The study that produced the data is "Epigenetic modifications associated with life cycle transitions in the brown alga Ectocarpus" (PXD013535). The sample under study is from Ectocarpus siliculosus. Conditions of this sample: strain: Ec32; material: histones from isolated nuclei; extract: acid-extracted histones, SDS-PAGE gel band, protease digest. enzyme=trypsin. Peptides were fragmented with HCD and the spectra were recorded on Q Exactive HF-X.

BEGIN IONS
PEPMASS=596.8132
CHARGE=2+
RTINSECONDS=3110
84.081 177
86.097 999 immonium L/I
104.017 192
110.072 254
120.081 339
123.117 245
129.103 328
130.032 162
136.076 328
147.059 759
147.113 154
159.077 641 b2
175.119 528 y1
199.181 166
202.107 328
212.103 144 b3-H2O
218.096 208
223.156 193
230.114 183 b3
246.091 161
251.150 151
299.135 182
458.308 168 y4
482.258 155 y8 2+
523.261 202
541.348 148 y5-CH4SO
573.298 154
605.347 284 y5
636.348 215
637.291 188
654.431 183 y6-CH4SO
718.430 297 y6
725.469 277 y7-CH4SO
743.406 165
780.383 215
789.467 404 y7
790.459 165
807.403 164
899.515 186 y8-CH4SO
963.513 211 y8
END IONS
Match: TGAC(pam)AIM(ox)ALVR
ID confidence: probable
Formula: C49H89N15O15S2; Calculated mass: 1191.6104 Da; Precursor error: +1.2 ppm; Cleavages seen: 7 of 10; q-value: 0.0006; Organism: Ectocarpus siliculosus; Residues whose order the peaks leave open: T1-G2, A8-V10